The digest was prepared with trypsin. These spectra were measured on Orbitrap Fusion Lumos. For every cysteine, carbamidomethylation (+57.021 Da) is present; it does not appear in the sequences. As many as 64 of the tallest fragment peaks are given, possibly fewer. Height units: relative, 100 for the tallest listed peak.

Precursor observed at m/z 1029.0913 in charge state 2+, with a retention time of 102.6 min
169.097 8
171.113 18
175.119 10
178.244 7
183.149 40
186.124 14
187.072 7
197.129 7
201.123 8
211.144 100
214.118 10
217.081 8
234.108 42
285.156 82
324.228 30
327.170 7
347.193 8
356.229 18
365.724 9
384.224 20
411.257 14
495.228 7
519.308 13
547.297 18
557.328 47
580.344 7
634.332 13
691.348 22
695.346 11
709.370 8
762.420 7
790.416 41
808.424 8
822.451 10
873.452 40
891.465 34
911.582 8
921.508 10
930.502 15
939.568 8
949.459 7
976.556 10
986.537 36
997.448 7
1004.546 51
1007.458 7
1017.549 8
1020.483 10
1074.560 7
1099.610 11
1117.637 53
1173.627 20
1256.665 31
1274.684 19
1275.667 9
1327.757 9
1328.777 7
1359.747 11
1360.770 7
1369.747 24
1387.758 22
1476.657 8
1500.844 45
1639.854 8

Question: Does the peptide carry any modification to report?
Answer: No reportable modification.

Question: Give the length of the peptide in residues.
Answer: Its length is 21 residues.

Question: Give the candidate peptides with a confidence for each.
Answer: AVNVPVVGGHSGVTIIPLISQ - almost certain

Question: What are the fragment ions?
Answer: 171.113 [b2], 214.118 [internal VGG], 217.081 [y2-NH3], 234.108 [y2], 285.156 [b3], 324.228 [internal IIP], 347.193 [y3], 356.229 [a4], 384.224 [b4], 411.257 [internal PLIS], 547.297 [internal PVVGGH], 557.328 [y5], 580.344 [b6], 930.502 [b10], 1017.549 [b11], 1074.560 [b12], 1173.627 [b13], 1256.665 [b14-H2O], 1274.684 [b14], 1360.770 [y14-H2O], 1369.747 [b15-H2O], 1387.758 [b15], 1500.844 [b16]

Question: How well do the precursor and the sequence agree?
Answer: Error in ppm: 0.0 (calculated m/z 1029.0913).

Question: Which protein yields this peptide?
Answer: Malate dehydrogenase (g.17591, A0A1B6F1E5, Cuerna arida), residues 195 to 215.